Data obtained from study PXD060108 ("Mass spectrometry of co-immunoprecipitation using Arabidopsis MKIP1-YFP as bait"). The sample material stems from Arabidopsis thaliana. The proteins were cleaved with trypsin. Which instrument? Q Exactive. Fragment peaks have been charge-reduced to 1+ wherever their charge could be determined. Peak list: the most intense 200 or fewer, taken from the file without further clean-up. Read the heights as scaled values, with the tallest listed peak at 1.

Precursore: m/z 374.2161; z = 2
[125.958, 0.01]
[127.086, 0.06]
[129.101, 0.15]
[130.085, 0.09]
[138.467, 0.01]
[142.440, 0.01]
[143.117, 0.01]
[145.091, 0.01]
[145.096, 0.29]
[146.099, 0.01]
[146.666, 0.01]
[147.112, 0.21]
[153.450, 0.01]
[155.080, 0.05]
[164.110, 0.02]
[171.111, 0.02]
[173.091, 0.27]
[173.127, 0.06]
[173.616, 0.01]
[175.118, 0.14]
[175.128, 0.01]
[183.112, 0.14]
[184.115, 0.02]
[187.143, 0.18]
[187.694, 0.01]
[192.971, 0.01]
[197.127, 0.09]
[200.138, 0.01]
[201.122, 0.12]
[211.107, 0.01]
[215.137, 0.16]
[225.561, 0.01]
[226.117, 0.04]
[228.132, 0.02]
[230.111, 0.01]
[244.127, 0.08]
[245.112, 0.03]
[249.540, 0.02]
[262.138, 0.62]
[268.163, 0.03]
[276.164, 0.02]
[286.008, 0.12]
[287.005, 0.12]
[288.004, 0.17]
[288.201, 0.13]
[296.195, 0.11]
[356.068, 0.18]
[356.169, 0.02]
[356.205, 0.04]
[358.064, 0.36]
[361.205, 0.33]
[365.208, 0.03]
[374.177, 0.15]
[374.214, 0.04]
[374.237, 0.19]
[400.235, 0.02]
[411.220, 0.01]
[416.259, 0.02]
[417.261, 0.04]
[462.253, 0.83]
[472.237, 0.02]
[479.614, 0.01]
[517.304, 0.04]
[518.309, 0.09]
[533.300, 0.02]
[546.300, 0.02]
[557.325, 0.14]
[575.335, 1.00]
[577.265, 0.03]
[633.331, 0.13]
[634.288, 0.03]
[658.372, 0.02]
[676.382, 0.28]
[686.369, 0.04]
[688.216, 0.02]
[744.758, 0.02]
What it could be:
* ATLTVDK (confident)
Modifications: none | Formula: C32H58N8O12 | Mass error: +0.3 ppm | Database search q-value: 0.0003 | Observed mass: 746.418 Da | Order taken from the database: none
Marked peaks: y1 147.112, y2 262.138, y3 361.205, y4 462.253, y5 575.335, y6 676.382, b2 173.091, y1-H2O 129.101, y1-NH3 130.085, y2-H2O 244.127, y2-NH3 245.112, y5-H2O 557.325, y6-H2O 658.372, b2-H2O 155.080, b3-H2O 268.163, a2 145.096, precursor-H2O 2+ 365.208, precursor 2+ 374.214, internal TV-CO 173.127, internal TV-H2O 183.112, internal TL-CO 187.143, internal TL-H2O 197.127, internal TV 201.122, internal TL 215.137, a2 isotope 146.099, internal TV-H2O isotope 184.115